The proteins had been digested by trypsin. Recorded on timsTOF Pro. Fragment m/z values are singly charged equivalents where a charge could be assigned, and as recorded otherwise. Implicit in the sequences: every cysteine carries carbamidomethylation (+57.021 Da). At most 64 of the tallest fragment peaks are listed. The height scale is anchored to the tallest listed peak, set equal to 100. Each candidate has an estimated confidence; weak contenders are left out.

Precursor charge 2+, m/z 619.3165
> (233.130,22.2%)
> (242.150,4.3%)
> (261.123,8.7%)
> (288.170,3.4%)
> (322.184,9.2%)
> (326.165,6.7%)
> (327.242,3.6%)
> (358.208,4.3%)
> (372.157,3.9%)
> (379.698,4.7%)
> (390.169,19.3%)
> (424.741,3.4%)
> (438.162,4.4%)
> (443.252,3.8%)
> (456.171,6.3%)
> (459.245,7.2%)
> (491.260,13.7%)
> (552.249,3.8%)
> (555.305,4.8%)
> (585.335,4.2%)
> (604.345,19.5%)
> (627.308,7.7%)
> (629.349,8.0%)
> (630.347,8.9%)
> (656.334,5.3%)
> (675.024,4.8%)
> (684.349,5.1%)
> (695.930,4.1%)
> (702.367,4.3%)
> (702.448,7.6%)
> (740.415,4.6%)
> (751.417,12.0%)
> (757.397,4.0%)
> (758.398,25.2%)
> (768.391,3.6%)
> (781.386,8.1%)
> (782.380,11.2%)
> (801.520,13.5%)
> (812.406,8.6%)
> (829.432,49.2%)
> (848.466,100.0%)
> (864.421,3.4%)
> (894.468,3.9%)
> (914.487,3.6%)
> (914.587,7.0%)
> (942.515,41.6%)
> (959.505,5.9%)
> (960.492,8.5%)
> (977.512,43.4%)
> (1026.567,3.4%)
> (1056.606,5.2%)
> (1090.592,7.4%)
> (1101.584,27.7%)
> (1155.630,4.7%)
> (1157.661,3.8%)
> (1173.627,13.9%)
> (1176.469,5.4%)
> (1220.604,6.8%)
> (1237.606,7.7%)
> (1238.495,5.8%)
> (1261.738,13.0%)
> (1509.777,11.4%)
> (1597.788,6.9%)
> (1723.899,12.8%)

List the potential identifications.
- M[+15.9949]IEPFLGTWK (confidence 0.99)

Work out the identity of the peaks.
y_4 = 491.260, y_5 = 604.345, y_6 = 751.417, y_7 = 848.466, y_7(2+) = 424.741, y_8 = 977.512, y_9 = 1090.592, b_2 = 261.123, b_3 = 390.169, y_8-H2O = 959.505, b_3-H2O = 372.157, a_2 = 233.130

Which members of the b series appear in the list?
b2 and b3.

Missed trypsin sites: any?
No.